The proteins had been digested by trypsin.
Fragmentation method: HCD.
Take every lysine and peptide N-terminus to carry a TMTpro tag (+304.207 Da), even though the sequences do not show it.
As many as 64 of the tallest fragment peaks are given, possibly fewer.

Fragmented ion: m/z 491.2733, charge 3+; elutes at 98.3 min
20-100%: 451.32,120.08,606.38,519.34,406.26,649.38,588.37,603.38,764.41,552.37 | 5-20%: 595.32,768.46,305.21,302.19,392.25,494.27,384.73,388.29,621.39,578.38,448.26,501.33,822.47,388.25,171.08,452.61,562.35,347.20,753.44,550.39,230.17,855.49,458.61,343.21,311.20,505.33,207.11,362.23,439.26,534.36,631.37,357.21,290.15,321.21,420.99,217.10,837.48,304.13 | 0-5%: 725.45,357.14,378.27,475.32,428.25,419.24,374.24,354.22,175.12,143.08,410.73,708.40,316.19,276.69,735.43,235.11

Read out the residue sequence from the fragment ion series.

In neutral form, the 3+ precursor at m/z 491.2733 has a mass of 1470.798 Da.

We read the y series from the C-terminus, starting from water plus a proton (19.018):
y1 175.12: +156.10 = R
y3 347.20: +172.08 = a gap that may be A + T (this step gives no order)
y4 494.27: +147.07 = F
y5 595.32: +101.05 = T
y6 708.40: +113.08 = L/I
End of the y ladder to MH+: 763.41 = an unresolved gap

The b series goes from the N-terminus, and its starting value is a proton (1.007):
b1 392.25: +391.24 = S with the terminal +304.21
b2 505.33: +113.08 = L/I
b3 562.35: +57.02 = G
b4 649.38: +87.03 = S
b5 764.41: +115.03 = D

These steps get as far as SLGSDLTF[172.08]R, leaving the gaps open. I and L are not distinguished.

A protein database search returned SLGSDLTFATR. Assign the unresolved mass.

172.08 = AT (calculated 172.085)
Peptide mass: 1470.800 Da (calculated).

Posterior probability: 0.99
What each peak is: 120.08: imm. F; 175.12: y1; 305.21: tag ion; 347.20: y3; 392.25: b1; 494.27: y4; 505.33: b2; 534.36: a3; 562.35: b3; 595.32: y5; 621.39: a4; 631.37: b4-H2O; 649.38: b4; 708.40: y6; 764.41: b5